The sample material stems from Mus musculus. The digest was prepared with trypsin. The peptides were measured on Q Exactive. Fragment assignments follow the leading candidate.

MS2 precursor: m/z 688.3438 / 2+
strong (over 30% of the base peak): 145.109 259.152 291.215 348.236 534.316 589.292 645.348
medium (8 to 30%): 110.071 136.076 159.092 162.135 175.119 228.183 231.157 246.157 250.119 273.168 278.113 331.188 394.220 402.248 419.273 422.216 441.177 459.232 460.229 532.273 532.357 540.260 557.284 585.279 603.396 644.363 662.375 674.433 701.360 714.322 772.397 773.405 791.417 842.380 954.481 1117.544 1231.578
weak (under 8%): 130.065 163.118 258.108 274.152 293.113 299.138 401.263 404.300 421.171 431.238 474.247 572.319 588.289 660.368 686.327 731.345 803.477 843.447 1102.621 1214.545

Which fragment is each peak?
y1 +K[+144.1021]: 291.215
y2 +G: 348.236
y3 +W: 534.316
y4 +Q: 662.375
y5 +E: 791.417
y6 +Y: 954.481
y7 +Y: 1117.544
b1 +[+144.1021]-N: 259.152
b2 +Y: 422.216
b3 +Y: 585.279
b4 +E: 714.322
b5 +Q: 842.380
y4-18: 644.363
y4-17: 645.348
y5-18: 773.405
a1: 231.157
a2: 394.220
a3: 557.284
a4: 686.327
internal EQ: 258.108
internal YE: 293.113
internal YEQ: 421.171
Y immonium: 136.076
W immonium: 159.092
tag ion: 145.109

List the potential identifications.
[+144.1021]-NYYEQWGK[+144.1021] (high)